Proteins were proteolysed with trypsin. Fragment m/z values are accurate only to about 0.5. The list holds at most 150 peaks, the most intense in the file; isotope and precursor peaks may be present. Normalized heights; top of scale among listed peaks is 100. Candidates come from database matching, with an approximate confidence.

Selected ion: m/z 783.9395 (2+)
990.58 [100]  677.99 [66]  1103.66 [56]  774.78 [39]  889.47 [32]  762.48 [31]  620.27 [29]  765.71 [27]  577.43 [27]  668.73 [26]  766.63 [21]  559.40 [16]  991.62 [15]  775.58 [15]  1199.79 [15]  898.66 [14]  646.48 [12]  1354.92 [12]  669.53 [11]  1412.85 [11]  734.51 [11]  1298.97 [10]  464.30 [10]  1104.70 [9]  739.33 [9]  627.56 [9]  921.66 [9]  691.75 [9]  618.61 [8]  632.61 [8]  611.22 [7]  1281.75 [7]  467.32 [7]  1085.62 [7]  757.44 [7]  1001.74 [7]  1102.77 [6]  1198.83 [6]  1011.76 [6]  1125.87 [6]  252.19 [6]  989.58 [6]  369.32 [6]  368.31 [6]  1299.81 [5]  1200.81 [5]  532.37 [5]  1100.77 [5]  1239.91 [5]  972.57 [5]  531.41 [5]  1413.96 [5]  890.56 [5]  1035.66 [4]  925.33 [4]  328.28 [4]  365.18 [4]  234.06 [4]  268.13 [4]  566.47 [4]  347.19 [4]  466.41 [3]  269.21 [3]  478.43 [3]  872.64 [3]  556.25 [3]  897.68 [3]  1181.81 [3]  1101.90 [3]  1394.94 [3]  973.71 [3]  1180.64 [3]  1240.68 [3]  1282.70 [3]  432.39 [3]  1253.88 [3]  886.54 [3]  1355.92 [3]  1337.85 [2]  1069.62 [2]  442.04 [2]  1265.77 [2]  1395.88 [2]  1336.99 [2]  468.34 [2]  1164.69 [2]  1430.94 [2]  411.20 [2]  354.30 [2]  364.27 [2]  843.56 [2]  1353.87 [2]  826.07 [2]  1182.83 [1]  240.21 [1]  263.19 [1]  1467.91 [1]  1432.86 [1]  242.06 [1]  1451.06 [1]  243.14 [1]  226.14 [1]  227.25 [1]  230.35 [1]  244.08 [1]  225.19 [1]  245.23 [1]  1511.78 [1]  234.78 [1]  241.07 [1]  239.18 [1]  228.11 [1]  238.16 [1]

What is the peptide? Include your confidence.
VIDK(+8)LTNENYTIK(+8)
Match confidence: 99%
Not ruled out: none found

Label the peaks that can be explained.
990.58 [y8] | 677.99 [y11²⁺] | 1103.66 [y9] | 774.78 [p-H2O²⁺] | 889.47 [y7] | 577.43 [b5] | 559.40 [b5-H2O] | 991.62 [y8 iso1] | 646.48 [y5] | 1354.92 [y11] | 1412.85 [b12] | 734.51 [y12²⁺] | 464.30 [b4] | 1104.70 [y9 iso1] | 921.66 [b8] | 1281.75 [b11-H2O] | 1085.62 [y9-H2O] | 757.44 [y6-H2O] | 1198.83 [b10] | 369.32 [y3] | 532.37 [y4] | 1239.91 [y10] | 972.57 [y8-H2O] | 1413.96 [b12 iso1] | 890.56 [y7 iso1] | 1035.66 [b9] | 328.28 [b3] | 1394.94 [b12-H2O] | 973.71 [y8-H2O iso1] | 1180.64 [b10-H2O] | 1355.92 [y11 iso1] | 1337.85 [y11-NH3]

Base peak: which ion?
Peak m/z 990.58 -> y8: the last 8 residues (TNENYTIK), charge 1+.